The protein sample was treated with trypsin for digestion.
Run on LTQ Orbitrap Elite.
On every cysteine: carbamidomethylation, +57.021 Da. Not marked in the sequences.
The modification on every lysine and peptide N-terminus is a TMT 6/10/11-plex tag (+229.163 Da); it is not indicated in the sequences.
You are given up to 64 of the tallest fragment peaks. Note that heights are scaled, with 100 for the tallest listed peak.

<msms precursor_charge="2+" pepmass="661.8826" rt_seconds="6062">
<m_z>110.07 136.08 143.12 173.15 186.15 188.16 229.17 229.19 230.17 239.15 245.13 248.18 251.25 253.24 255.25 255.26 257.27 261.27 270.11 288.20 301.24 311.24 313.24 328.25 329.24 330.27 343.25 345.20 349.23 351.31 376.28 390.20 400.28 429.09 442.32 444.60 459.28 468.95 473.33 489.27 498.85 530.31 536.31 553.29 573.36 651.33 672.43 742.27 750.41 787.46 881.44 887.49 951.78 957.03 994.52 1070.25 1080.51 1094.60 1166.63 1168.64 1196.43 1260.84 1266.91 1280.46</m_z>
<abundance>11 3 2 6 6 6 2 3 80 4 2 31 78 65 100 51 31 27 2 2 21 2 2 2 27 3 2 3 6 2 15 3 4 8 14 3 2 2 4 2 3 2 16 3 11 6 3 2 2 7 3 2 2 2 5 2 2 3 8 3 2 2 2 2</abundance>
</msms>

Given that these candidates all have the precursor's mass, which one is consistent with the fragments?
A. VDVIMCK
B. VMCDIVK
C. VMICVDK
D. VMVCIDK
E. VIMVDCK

(E)
Matched b and y ions: 5 for A, 3 for B, 5 for C, 3 for D and 11 for E.

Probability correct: 99%
What each peak is:
- 376.28: y1
- 536.31: y2
- 651.33: y3
- 750.41: y4
- 881.44: y5
- 994.52: y6
- 329.24: b1
- 442.32: b2
- 573.36: b3
- 672.43: b4
- 787.46: b5
- 301.24: a1
- 230.17: cleaved tag